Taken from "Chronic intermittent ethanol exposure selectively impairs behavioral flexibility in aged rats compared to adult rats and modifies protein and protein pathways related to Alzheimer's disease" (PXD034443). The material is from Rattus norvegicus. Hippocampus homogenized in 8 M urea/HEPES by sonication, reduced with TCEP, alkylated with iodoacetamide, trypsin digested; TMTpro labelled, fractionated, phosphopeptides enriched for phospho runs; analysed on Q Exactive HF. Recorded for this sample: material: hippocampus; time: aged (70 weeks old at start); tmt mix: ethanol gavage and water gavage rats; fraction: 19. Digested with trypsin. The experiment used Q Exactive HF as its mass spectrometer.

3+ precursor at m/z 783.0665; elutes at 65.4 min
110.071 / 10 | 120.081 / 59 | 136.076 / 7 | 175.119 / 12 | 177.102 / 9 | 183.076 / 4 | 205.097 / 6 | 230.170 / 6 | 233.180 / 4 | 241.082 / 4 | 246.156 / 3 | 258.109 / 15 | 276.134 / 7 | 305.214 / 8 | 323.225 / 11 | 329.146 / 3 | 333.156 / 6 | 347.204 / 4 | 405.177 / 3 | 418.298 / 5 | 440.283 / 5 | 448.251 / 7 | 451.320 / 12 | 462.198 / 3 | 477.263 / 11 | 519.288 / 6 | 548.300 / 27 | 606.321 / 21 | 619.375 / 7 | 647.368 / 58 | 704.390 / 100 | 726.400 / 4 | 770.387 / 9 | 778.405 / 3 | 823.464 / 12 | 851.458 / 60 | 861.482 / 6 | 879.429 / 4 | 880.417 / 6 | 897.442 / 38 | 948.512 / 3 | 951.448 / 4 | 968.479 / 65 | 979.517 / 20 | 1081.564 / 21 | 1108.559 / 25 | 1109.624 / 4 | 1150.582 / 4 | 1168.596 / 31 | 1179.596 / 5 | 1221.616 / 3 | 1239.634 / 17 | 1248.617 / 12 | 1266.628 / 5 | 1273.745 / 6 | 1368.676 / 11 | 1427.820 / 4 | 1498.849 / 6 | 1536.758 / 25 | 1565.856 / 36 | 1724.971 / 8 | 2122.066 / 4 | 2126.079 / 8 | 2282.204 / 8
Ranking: {"(+304.21)-GDAVGFQEASLAQYSATTAR": "very strong"}
PTMs: a TMTpro tag on the N-terminus
Elemental formula: C95[13C]7H160N26[15N]2O35
Explained intensity: 79%
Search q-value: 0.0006
Protein: Protein bassoon (Bsn, O88778)
Protein positions: 2070-2089
Taxon: Rattus norvegicus
Order not fixed by the main ion series: G1-D2, Q13-Y14
Labelled peaks:
110.071 / 10 n/a | 120.081 / 59 immonium F | 136.076 / 7 immonium Y | 175.119 / 12 y1+ | 177.102 / 9 internal-GF-CO | 183.076 / 4 n/a | 205.097 / 6 internal-GF | 230.170 / 6 n/a | 233.180 / 4 n/a | 241.082 / 4 n/a | 246.156 / 3 y2+ | 258.109 / 15 internal-QE | 276.134 / 7 internal-FQ | 305.214 / 8 tag ion | 323.225 / 11 n/a | 329.146 / 3 internal-QEA | 333.156 / 6 internal-GFQ | 347.204 / 4 y3+ | 405.177 / 3 internal-FQE | 418.298 / 5 n/a | 440.283 / 5 n/a | 448.251 / 7 y4+ | 451.320 / 12 n/a | 462.198 / 3 internal-GFQE | 477.263 / 11 b2+ | 519.288 / 6 y5+ | 548.300 / 27 b3+ | 606.321 / 21 y6+ | 619.375 / 7 a4+ | 647.368 / 58 b4+ | 704.390 / 100 b5+ | 726.400 / 4 n/a | 770.387 / 9 n/a | 778.405 / 3 n/a | 823.464 / 12 a6+ | 851.458 / 60 b6+ | 861.482 / 6 n/a | 879.429 / 4 y8-H2O+ | 880.417 / 6 y8-NH3+ | 897.442 / 38 y8+ | 948.512 / 3 n/a | 951.448 / 4 y9-NH3+ | 968.479 / 65 y9+ | 979.517 / 20 b7+ | 1081.564 / 21 y10+ | 1108.559 / 25 b8+ | 1109.624 / 4 n/a | 1150.582 / 4 y11-H2O+ | 1168.596 / 31 y11+ | 1179.596 / 5 b9+ | 1221.616 / 3 y12-H2O+ | 1239.634 / 17 y12+ | 1248.617 / 12 b10-H2O+ | 1266.628 / 5 b10+ | 1273.745 / 6 n/a | 1368.676 / 11 y13+ | 1427.820 / 4 n/a | 1498.849 / 6 n/a | 1536.758 / 25 n/a | 1565.856 / 36 n/a | 1724.971 / 8 n/a | 2122.066 / 4 n/a | 2126.079 / 8 n/a | 2282.204 / 8 n/a